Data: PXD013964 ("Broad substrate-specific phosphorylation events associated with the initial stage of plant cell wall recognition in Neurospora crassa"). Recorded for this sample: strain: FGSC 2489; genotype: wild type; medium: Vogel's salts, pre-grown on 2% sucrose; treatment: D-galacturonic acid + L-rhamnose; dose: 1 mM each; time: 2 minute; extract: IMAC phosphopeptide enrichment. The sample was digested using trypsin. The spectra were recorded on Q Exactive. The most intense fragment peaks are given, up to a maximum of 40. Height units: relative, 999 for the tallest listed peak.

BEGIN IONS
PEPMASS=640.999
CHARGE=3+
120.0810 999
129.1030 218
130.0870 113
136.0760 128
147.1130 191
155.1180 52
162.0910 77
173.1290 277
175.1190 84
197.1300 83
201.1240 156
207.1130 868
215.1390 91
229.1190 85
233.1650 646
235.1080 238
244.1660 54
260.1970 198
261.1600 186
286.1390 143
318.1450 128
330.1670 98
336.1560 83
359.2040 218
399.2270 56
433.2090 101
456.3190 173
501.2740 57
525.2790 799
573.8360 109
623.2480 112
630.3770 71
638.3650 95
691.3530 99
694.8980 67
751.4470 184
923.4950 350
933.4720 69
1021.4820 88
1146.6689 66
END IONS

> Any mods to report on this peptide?
Yes, phosphorylation on T12.

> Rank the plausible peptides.
SFTVELPERPQT(+79.97)PVIK (prob. 0.99)

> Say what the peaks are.
147.1130 (y_1); 260.1970 (y_2); 456.3190 (y_4); 235.1080 (b_2); 336.1560 (b_3); 129.1030 (y_1-H2O); 130.0870 (y_1-NH3); 1146.6689 (y_10-H3PO4); 573.8360 (y_10-H3PO4(2+)); 630.3770 (y_11-H3PO4(2+)); 694.8980 (y_12-H3PO4(2+)); 318.1450 (b_3-H2O); 207.1130 (a_2); 173.1290 (internal TV-CO); 197.1300 (internal PV); 201.1240 (internal TV); 229.1190 (internal VE); 330.1670 (internal TVE); 120.0810 (F immonium)

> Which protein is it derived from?
Inheritance of peroxisomes protein 1 (NCU02359, Q7S4W7), residues 178 to 193.

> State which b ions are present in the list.
b2 and b3.

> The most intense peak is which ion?
The ion observed at m/z 120.0810 is F immonium. It represents the immonium ion of phenylalanine.

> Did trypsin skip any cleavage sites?
No site was missed.